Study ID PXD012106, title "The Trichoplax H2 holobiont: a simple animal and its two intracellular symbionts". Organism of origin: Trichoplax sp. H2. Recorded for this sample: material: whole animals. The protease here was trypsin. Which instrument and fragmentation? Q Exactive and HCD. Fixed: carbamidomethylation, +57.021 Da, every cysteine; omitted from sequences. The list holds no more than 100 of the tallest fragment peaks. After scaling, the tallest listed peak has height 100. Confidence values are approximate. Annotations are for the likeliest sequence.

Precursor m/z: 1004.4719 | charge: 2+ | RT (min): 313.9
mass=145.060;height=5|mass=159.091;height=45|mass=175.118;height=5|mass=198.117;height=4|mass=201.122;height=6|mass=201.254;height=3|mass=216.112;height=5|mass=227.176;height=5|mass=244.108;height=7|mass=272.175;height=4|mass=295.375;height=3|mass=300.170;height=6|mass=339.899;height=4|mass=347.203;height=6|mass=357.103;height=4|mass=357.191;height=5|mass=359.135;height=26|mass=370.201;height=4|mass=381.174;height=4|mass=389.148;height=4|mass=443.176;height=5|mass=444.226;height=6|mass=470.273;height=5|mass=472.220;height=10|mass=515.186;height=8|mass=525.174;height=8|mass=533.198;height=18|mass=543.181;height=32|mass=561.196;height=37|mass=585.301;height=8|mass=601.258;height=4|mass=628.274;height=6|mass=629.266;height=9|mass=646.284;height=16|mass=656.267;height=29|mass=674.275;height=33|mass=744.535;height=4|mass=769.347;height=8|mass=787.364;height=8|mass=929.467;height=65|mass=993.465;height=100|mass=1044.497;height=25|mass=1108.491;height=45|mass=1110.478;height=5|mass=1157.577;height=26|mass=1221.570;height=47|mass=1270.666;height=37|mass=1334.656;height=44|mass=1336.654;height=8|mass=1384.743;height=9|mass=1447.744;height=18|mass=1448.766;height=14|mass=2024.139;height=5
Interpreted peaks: y1 175.118 | y3 347.203 | y9 993.465 | y10 1108.491 | y11 1221.570 | y12 1334.656 | y13 1447.744 | b5 561.196 | b6 674.275 | b7 787.364 | y9-CH4SO 929.467 | y10-CH4SO 1044.497 | y11-CH4SO 1157.577 | y12-CH4SO 1270.666 | b4-H2O 357.103 | b5-H2O 543.181 | b6-H2O 656.267 | b7-H2O 769.347 | a5 533.198 | a6 646.284 | int GW-CO 216.112 | int II 227.176 | int GW 244.108 | int WI-CO 272.175 | int WI 300.170 | int GWI 357.191 | int N[+0.9840]GW 359.135 | int GWII 470.273 | int N[+0.9840]GWI 472.220 | imm(W) 159.091
Best candidate: SDN[+0.9840]GWIIIDPM[+15.9949]TATETAR, probability 85%
Formula: C85H134N22O32S; Calculated monoisotopic mass: 2006.9255 Da; Mass error: +1.9 ppm; Cleavages seen: 7 of 17